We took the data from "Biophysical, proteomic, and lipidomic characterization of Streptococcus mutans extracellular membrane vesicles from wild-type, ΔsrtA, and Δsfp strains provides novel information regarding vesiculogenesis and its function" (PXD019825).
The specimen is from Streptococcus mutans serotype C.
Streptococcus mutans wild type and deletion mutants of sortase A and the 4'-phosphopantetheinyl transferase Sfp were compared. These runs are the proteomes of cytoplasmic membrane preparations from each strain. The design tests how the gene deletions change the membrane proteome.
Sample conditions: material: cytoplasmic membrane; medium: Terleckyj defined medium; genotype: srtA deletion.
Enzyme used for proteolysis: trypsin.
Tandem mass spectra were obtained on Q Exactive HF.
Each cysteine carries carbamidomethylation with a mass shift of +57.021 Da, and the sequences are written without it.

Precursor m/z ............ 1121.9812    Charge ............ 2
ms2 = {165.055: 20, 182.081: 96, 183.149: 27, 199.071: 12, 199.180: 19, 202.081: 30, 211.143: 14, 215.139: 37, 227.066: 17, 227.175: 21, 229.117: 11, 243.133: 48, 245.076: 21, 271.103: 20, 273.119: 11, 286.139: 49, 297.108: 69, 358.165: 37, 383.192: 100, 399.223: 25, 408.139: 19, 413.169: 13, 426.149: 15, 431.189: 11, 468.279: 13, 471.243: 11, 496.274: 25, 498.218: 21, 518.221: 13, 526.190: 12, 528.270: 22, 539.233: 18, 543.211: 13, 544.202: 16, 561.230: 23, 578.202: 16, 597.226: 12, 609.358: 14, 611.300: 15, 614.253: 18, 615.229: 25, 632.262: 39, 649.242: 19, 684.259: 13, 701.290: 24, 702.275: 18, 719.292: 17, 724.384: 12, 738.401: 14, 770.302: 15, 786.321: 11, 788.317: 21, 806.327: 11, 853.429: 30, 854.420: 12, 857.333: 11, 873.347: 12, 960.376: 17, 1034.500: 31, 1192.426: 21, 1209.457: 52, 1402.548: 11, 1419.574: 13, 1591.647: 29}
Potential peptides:
1. NSSSGQASSSSNDPIGDILEDY	secure
PTMs: none | Chemical formula: C90H139N25O42 | Precursor error: -1.4 ppm | Explained intensity: 72% | Organism: Streptococcus mutans
What each peak is:
* 182.081 = y1
* 183.149 = internal-PI-CO
* 199.180 = internal-IL-CO
* 202.081 = b2
* 211.143 = internal-PI
* 215.139 = internal-LE-CO
* 227.066 = internal-ED-H2O
* 227.175 = internal-IL
* 229.117 = internal-DI
* 243.133 = internal-LE
* 245.076 = internal-ED
* 271.103 = b3-H2O
* 273.119 = internal-SGQ
* 286.139 = internal-IGD
* 297.108 = y2
* 383.192 = internal-DPIG
* 399.223 = internal-IGDI
* 408.139 = y3-H2O
* 426.149 = y3
* 471.243 = internal-DILE
* 496.274 = internal-PIGDI
* 539.233 = y4
* 543.211 = b6-H2O
* 544.202 = b6-NH3
* 561.230 = b6
* 609.358 = internal-PIGDIL
* 614.253 = b7-H2O
* 615.229 = b7-NH3
* 632.262 = b7
* 701.290 = b8-H2O
* 702.275 = b8-NH3
* 719.292 = b8
* 788.317 = b9-H2O
* 806.327 = b9
* 1034.500 = y9
* 1192.426 = b13-NH3
* 1209.457 = b13
* 1591.647 = b17